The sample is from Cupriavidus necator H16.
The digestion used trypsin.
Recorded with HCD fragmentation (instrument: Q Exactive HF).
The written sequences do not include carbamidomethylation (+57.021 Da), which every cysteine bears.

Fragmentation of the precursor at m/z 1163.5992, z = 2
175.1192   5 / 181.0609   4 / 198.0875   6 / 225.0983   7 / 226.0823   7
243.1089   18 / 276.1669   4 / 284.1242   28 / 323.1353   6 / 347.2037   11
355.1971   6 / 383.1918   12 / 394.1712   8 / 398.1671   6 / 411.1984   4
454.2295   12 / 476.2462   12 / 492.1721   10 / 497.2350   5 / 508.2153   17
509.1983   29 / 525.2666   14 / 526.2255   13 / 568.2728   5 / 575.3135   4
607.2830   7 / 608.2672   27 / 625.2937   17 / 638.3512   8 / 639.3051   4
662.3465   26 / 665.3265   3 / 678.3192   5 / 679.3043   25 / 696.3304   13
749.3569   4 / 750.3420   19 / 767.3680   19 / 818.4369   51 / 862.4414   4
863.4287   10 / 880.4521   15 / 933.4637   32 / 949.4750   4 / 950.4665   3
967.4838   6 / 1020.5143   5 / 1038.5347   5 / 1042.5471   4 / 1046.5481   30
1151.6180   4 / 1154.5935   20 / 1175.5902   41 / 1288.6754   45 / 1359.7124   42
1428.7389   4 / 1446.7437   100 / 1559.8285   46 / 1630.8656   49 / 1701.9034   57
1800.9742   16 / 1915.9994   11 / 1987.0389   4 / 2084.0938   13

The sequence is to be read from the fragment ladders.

The precursor appears at m/z 1163.5992 with charge 2+; its neutral mass is 2325.184 Da.

y ladder from the C-terminus, baseline water + proton = 19.018:
y1 175.1192: +156.1014 = R
y2 276.1669: +101.0477 = T
y3 347.2037: +71.0368 = A
y4 476.2462: +129.0425 = E
y5 575.3135: +99.0673 = V
y6 662.3465: +87.0330 = S
y 818.4369: +156.0904 = a gap, perhaps R, or G + V
y 933.4637: +115.0268 = D
y 1046.5481: +113.0844 = L/I
y 1175.5902: +129.0421 = E
y 1288.6754: +113.0852 = L/I
y 1359.7124: +71.0370 = A
y 1446.7437: +87.0313 = S
y 1559.8285: +113.0848 = L/I
y 1630.8656: +71.0371 = A
y 1701.9034: +71.0378 = A
y 1800.9742: +99.0708 = V
y 1915.9994: +115.0252 = D
y 1987.0389: +71.0395 = A
y 2084.0938: +97.0549 = P
From the last y ion to the whole peptide (MH+): 242.10 = a gap, perhaps N + Q

Reading the b ions from the N-terminus, with a proton (1.007) as the start:
b2 243.1089: +242.1016 = a gap, perhaps N + Q
b4 411.1984: +168.0895 = a gap, perhaps A + P
b5 526.2255: +115.0271 = D
b6 625.2937: +99.0682 = V
b7 696.3304: +71.0367 = A
b8 767.3680: +71.0376 = A
b9 880.4521: +113.0841 = L/I
b10 967.4838: +87.0317 = S

The steps fix <242.1016>PADVAALSALELD<156.0904>SVEATR, where a mass stands for residues that they leave open. Read L as L or I.

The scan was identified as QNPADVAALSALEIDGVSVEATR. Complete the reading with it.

242.1016: QN, 242.102 by calculation
156.0904: GV, 156.090 by calculation
The whole peptide comes to 2325.181 Da, against 2325.184 measured.

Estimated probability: 99%
Annotation:
y(1) +R 175.1192
y(2) +T 276.1669
y(3) +A 347.2037
y(4) +E 476.2462
y(5) +V 575.3135
y(6) +S 662.3465
y(8) +GV 818.4369
y(9) +D 933.4637
y(10) +I 1046.5481
y(11) +E 1175.5902
y(12) +L 1288.6754
y(13) +A 1359.7124
y(14) +S 1446.7437
y(15) +L 1559.8285
y(16) +A 1630.8656
y(17) +A 1701.9034
y(18) +V 1800.9742
y(19) +D 1915.9994
y(20) +A 1987.0389
y(21) +P 2084.0938
y(21)(2+) 1042.5471
b(2) +QN 243.1089
b(4) +PA 411.1984
b(5) +D 526.2255
b(6) +V 625.2937
b(7) +A 696.3304
b(8) +A 767.3680
b(9) +L 880.4521
b(10) +S 967.4838
y(14)-H2O 1428.7389
b(2)-H2O 225.0983
b(2)-NH3 226.0823
b(3)-NH3 323.1353
b(4)-NH3 394.1712
b(5)-H2O 508.2153
b(5)-NH3 509.1983
b(6)-H2O 607.2830
b(6)-NH3 608.2672
b(7)-H2O 678.3192
b(7)-NH3 679.3043
b(8)-H2O 749.3569
b(8)-NH3 750.3420
b(9)-H2O 862.4414
b(9)-NH3 863.4287
b(10)-H2O 949.4750
b(10)-NH3 950.4665
b(11)-H2O 1020.5143
prec-H2O(2+) 1154.5935
int. PAD 284.1242
int. PADV 383.1918
int. NPAD 398.1671
int. PADVA 454.2295
int. PADVAA 525.2666